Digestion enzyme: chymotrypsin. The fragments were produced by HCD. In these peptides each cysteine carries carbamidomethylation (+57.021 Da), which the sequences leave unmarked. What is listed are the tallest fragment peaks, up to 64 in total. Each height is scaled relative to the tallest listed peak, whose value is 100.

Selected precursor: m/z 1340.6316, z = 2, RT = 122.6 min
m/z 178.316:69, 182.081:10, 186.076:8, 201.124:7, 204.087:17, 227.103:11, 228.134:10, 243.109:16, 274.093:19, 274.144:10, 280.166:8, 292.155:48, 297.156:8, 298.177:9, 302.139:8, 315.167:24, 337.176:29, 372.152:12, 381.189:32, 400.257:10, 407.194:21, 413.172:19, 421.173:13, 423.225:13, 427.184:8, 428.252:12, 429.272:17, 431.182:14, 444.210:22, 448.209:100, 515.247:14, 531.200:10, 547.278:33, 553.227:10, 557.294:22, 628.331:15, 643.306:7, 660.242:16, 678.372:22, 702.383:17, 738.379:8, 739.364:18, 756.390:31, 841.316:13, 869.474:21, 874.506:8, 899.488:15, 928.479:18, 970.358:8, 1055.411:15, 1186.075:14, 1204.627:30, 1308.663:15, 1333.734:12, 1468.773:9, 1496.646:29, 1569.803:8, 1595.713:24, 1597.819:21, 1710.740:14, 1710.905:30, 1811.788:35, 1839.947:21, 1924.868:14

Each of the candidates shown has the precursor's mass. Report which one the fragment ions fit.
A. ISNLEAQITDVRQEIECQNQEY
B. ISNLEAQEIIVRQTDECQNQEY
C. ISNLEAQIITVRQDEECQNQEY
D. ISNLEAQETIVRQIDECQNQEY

Option A: ISNLEAQITDVRQEIECQNQEY.

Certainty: firm, 99%
Fragment assignments: 182.08 y1, 553.23 y4, 841.32 y6, 970.36 y7, 1496.65 y11, 1595.71 y12, 1710.74 y13, 1811.79 y14, 1924.87 y15, 201.12 b2, 315.17 b3, 428.25 b4, 557.29 b5, 628.33 b6, 756.39 b7, 869.47 b8, 1468.77 b13, 1597.82 b14, 1710.91 b15, 1839.95 b16, 421.17 y3-H2O, 297.16 b3-H2O, 738.38 b7-H2O, 739.36 b7-NH3, 400.26 a4, 372.15 internal NQE, 444.21 internal SNLE, 531.20 internal CQNQ